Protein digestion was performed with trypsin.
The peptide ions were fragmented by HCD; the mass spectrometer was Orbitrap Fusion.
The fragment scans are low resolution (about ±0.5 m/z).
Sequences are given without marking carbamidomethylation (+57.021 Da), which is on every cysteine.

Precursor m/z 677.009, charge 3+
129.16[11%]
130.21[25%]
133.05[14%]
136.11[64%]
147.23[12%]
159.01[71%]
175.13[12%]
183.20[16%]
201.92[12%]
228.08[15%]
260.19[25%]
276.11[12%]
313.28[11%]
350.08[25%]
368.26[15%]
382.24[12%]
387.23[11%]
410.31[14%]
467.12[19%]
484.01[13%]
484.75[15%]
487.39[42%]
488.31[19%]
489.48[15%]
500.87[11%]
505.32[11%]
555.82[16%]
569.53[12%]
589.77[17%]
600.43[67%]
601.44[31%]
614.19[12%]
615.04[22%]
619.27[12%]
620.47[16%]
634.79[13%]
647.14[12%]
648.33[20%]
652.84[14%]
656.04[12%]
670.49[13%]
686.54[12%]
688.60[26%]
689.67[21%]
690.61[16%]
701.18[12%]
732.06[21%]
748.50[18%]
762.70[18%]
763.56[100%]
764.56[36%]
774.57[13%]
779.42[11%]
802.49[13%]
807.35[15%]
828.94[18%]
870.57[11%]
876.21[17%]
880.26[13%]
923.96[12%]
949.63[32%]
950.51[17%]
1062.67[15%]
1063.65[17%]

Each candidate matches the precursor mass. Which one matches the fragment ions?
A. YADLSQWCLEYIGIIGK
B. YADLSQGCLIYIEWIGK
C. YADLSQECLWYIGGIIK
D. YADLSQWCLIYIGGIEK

C - YADLSQECLWYIGGIIK. Count of matched b and y ions: 7 for A, 4 for B, 11 for C and 4 for D.

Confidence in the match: 0.99
Assignments: 763.56: y7, 159.01: immonium W, 600.43: y6, 136.11: immonium Y, 487.39: y5, 764.56: y7 13C, 949.63: y8, 601.44: y6 13C, 350.08: b3, 260.19: y2, 828.94: b14²⁺, 950.51: y8 13C, 1062.67: y9, 807.35: b7, 382.24: y7²⁺, 147.23: y1, 779.42: a7, 129.16: y1-H2O